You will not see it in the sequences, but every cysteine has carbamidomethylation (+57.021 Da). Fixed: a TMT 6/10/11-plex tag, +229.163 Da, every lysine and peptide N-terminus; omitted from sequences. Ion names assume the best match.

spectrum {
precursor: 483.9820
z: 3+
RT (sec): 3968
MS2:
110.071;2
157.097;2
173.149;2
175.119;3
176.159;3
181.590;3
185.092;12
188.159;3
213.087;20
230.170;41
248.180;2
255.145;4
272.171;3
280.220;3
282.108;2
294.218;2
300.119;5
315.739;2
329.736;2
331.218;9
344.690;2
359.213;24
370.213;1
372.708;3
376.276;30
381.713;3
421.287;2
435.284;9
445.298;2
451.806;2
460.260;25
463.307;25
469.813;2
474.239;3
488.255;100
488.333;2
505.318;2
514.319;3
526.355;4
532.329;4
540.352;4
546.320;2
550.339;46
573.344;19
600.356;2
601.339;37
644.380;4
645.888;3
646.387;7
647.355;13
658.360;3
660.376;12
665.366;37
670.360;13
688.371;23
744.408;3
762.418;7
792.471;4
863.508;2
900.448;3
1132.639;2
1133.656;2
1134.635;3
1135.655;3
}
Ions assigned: {"175.119": "y1", "272.171": "y2", "792.471": "y8", "863.508": "y9", "294.218": "b1²⁺", "329.736": "b2²⁺", "435.284": "b5²⁺", "540.352": "b7²⁺", "255.145": "y2-NH3", "230.170": "cleaved tag"}
Top candidate: KAPGGPLVPR - 0.90
Precursor error: +0.6 ppm | Cleavages seen: 6 of 9 | Observed mass: 1448.924 Da
Probable co-eluting peptide: EEISPDSSK (3+, m/z 483.93): y1 376.276, y2 463.307, b2 488.255, y3 550.339, b3 601.339, y4 665.366, b4 688.371, y5 762.418, b6 900.448

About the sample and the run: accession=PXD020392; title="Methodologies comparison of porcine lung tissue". The analysed material came from Sus scrofa domesticus. The sample: material: lung tissue; tmt mix: control and hydrogen sulfide inhalation lung samples; fraction: fraction 4. The peptides result from digestion with trypsin. Precursors were fragmented using HCD; instrument: Orbitrap Fusion Lumos.